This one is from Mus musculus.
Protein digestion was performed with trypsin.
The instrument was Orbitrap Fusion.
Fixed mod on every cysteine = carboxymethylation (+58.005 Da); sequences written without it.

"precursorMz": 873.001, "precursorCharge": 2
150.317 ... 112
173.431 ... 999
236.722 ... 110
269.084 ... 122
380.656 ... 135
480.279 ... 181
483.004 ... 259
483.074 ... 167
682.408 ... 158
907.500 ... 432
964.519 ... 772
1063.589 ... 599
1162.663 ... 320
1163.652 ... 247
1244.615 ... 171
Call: VLADALVVGPSSRPPPGL
Confidence in the match: fairly confident
Next best: none
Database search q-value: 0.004
Source protein: Prostaglandin F2 receptor negative regulator (Ptgfrn, Q9WV91)
Location: 140-157
Taxon: Mus musculus
Precursor neutral mass: 1743.987 Da
Peak annotations:
150.317 ... 112 [unassigned]
173.431 ... 999 [unassigned]
236.722 ... 110 [unassigned]
269.084 ... 122 [unassigned]
380.656 ... 135 [unassigned]
480.279 ... 181 [y5]
483.004 ... 259 [unassigned]
483.074 ... 167 [unassigned]
682.408 ... 158 [b7]
907.500 ... 432 [y9]
964.519 ... 772 [y10]
1063.589 ... 599 [y11]
1162.663 ... 320 [y12]
1163.652 ... 247 [unassigned]
1244.615 ... 171 [unassigned]